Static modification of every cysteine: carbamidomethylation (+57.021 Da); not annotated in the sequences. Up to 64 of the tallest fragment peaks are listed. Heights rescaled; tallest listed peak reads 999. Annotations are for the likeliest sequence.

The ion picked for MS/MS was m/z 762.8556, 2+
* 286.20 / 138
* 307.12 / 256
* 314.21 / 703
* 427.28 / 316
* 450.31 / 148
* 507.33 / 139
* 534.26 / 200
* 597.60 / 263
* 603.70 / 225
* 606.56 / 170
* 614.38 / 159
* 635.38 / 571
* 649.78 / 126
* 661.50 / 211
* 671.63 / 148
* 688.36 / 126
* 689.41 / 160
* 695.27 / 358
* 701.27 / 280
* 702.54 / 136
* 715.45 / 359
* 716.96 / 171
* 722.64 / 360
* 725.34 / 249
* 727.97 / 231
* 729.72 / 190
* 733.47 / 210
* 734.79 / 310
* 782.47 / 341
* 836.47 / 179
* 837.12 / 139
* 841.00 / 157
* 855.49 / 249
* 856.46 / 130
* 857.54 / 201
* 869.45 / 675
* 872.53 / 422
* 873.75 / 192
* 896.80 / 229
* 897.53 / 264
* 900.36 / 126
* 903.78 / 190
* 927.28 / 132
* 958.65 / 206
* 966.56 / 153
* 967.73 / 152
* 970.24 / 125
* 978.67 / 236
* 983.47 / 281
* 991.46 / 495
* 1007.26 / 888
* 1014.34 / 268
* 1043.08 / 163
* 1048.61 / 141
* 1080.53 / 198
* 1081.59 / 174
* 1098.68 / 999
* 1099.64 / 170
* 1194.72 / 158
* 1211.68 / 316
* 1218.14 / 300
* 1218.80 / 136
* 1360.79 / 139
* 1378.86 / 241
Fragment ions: 286.20 -> a3, 307.12 -> y2, 314.21 -> b3, 427.28 -> b4, 534.26 -> y5, 606.56 -> y11²⁺, 635.38 -> y6, 725.34 -> b7-H2O, 782.47 -> y7, 869.45 -> y8, 872.53 -> b8-H2O, 983.47 -> y9, 991.46 -> b9, 1048.61 -> b10, 1080.53 -> y10-H2O, 1098.68 -> y10, 1099.64 -> y10 isotope, 1211.68 -> y11
Proposed sequence: (+27.99)-GEVLDNSFTGGICK [very likely, 85%]; else anything else [long shot, 15%]
Mods: formylation on the N-terminus; Elemental formula: C64H101N17O24S; Mass error: +2.6 ppm; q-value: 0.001; Observed mass: 1523.697 Da

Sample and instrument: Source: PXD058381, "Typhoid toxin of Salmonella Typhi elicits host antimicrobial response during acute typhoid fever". This sample is of Homo sapiens origin. Sample conditions: material: blood plasma, immunodepleted of 14 abundant proteins. Cleaved with trypsin. The instrument in this experiment was LTQ Orbitrap Elite; ions were fragmented by CID. Fragment tolerance: 0.5 m/z.